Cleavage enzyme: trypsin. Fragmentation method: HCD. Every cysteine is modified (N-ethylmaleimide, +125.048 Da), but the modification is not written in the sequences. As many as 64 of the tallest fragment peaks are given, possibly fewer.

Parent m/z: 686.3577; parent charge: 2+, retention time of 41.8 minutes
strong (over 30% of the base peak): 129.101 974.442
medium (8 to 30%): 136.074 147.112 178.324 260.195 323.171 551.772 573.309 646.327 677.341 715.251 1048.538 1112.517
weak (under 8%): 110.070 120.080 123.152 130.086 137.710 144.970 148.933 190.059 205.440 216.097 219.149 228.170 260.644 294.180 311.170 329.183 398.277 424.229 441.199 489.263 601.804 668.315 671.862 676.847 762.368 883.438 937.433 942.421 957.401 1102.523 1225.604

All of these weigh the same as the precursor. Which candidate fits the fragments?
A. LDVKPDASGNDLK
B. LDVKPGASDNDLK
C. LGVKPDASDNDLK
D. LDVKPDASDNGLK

C, peptide LGVKPDASDNDLK. Matched b and y ion counts: 6 for A, 7 for B, 11 for C and 4 for D.

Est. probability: 99%
What each peak is: 974.442: y9 | 129.101: y1-H2O | 1112.517: b11 | 551.772: y10 2+ | 260.195: y2 | 147.112: y1 | 677.341: prec-H2O 2+ | 883.438: b9 | 398.277: b4 | 1102.523: y10 | 228.170: internal VK | 762.368: y7 | 489.263: y4 | 957.401: y9-NH3 | 1225.604: b12 | 130.086: y1-NH3